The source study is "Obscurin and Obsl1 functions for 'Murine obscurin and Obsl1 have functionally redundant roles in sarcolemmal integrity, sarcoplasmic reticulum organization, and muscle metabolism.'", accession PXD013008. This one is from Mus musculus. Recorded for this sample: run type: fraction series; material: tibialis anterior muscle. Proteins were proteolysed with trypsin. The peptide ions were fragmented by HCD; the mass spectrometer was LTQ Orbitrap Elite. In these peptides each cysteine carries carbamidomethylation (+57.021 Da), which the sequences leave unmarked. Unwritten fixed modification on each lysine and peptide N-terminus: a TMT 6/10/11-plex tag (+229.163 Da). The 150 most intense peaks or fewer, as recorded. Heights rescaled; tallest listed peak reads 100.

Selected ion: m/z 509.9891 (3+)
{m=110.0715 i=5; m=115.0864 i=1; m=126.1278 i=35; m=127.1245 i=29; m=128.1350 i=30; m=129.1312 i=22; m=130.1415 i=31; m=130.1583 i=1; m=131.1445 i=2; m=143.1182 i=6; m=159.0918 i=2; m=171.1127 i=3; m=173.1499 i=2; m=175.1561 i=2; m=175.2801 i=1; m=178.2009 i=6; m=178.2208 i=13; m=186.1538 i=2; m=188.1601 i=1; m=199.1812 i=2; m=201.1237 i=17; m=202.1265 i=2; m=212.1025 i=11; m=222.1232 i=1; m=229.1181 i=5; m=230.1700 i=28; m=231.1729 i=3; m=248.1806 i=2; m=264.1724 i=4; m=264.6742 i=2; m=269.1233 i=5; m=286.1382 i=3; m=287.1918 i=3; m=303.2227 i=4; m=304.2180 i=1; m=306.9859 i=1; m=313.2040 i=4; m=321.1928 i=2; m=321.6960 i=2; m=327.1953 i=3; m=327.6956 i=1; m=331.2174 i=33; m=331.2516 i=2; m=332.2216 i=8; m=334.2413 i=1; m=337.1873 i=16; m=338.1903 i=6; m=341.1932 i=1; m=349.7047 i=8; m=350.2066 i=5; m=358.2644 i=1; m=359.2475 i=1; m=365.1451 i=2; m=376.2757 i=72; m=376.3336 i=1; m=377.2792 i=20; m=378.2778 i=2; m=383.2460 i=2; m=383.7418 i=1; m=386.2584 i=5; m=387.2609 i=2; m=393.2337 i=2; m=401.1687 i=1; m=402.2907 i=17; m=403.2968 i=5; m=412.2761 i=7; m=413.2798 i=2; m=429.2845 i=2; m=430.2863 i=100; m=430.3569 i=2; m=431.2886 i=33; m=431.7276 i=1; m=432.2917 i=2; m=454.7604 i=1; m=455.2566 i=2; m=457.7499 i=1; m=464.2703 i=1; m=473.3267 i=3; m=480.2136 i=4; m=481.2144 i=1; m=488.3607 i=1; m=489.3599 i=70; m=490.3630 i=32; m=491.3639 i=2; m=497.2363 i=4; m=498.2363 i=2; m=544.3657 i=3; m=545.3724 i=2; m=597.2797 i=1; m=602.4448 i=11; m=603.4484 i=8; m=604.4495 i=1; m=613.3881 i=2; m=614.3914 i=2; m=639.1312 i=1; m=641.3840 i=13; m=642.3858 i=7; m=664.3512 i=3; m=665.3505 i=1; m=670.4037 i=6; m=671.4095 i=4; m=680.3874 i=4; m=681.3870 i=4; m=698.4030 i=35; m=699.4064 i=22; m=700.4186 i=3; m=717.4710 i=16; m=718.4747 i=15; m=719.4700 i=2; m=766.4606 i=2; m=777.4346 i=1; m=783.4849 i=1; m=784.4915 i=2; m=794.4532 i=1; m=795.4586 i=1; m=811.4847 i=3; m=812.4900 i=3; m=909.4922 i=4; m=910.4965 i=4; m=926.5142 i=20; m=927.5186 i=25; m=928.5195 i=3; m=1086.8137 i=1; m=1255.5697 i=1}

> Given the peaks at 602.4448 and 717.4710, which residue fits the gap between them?
Taking the difference yields 115.0262, in agreement with aspartate (D), residue mass 115.0269.

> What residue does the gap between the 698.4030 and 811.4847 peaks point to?
Gap 113.0817: leucine or isoleucine (L/I), residue mass 113.0841.

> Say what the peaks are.
430.2863 -> b2 | 376.2757 -> y1 | 489.3599 -> y2 | 126.1278 -> tag reporter | 698.4030 -> b5 | 331.2174 -> b1 | 431.2886 -> b2 M+1 | 490.3630 -> y2 M+1 | 130.1415 -> tag reporter | 128.1350 -> tag reporter | 127.1245 -> tag reporter | 230.1700 -> intact tag | 699.4064 -> b5 M+1 | 129.1312 -> tag reporter | 926.5142 -> b7 | 377.2792 -> y1 M+1 | 201.1237 -> internal-LD-CO | 402.2907 -> a2 | 717.4710 -> y4 | 718.4747 -> y4 M+1 | 641.3840 -> b4 | 602.4448 -> y3 | 212.1025 -> internal-PN | 603.4484 -> y3 M+1 | 332.2216 -> b1 M+1 | 642.3858 -> b4 M+1 | 412.2761 -> b2-H2O | 670.4037 -> a5 | 143.1182 -> internal-GL-CO | 403.2968 -> a2 M+1 | 269.1233 -> internal-PNG | 229.1181 -> internal-LD | 910.4965 -> b7-NH3 M+1 | 671.4095 -> a5 M+1 | 909.4922 -> b7-NH3 | 680.3874 -> b5-H2O | 497.2363 -> internal-PNGLD | 303.2227 -> a1 | 681.3870 -> b5-H2O M+1 | 231.1729 -> intact tag M+1 | 171.1127 -> internal-GL | 286.1382 -> internal-GLD | 811.4847 -> b6 | 498.2363 -> internal-PNGLD M+1 | 202.1265 -> internal-LD-CO M+1 | 613.3881 -> a4 | 432.2917 -> b2 M+2 | 491.3639 -> y2 M+2 | 413.2798 -> b2-H2O M+1 | 614.3914 -> a4 M+1 | 131.1445 -> tag reporter | 359.2475 -> y1-NH3 | 604.4495 -> y3 M+2 | 358.2644 -> y1-H2O | 794.4532 -> b6-NH3

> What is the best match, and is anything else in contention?
TVPNGLDILK, probability 99%

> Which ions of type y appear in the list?
y1, y2, y3 and y4.